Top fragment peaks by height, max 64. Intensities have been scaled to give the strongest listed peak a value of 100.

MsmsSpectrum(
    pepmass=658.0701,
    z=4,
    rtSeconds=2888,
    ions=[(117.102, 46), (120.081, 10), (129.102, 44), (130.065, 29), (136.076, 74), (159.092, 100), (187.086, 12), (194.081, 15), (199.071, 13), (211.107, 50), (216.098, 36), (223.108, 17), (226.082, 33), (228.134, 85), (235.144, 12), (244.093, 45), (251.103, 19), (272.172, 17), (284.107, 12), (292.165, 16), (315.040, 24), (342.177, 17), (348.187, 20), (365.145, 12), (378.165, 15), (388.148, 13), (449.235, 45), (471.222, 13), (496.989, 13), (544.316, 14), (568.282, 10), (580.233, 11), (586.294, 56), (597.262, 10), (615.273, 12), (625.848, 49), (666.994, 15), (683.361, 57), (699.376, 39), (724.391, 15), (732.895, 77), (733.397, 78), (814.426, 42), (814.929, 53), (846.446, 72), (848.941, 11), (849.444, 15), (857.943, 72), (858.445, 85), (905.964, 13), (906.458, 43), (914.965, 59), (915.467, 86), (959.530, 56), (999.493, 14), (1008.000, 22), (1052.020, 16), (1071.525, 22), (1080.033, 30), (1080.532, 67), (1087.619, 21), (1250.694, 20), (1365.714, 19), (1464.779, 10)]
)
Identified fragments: 348.19 -> y3, 449.24 -> y4, 586.29 -> y5, 699.38 -> y6, 846.45 -> y7, 959.53 -> y8, 1087.62 -> y9, 544.32 -> y9++, 1250.69 -> y10, 625.85 -> y10++, 1365.71 -> y11, 683.36 -> y11++, 1464.78 -> y12, 732.90 -> y12++, 814.43 -> y13++, 857.94 -> y14++, 914.97 -> y15++, 1008.00 -> y16++, 1080.03 -> y18++, 228.13 -> b2, 342.18 -> b3, 471.22 -> b4, 615.27 -> b6, 129.10 -> y1-H2O, 568.28 -> y5-H2O, 848.94 -> y14-H2O++, 905.96 -> y15-H2O++, 906.46 -> y15-NH3++, 999.49 -> y16-NH3++, 1071.53 -> y18-NH3++, 211.11 -> b2-NH3, 597.26 -> b6-H2O, 216.10 -> int(TN), 223.11 -> int(SY-CO), 226.08 -> int(NE-H2O), 244.09 -> int(NE), 251.10 -> int(SY), 292.17 -> int(YK), 365.15 -> int(NSY), 378.17 -> int(YVD), 388.15 -> int(NEGS), 120.08 -> imm F, 136.08 -> imm Y, 159.09 -> imm W, 733.40 -> y12++ isotope, 814.93 -> y13++ isotope, 849.44 -> y14-H2O++ isotope, 858.45 -> y14++ isotope, 915.47 -> y15++ isotope, 1080.53 -> y18++ isotope
Rank 1: VQNEGSWNSYVDYKIFLHTNSK
How sure: 0.99
Modifications: none | Molecular formula: C119H173N31O37 | Source protein: Sorting nexin-11 (SNX11, Q9Y5W9) | Residues: 26-47 | Measured neutral mass: 2628.251 Da | Stretches of unproven order: V1-Q2, G5-S6, N20-K22

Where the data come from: Organism(s): Homo sapiens. Peptides were produced with trypsin as the protease. Fragmentation type: HCD.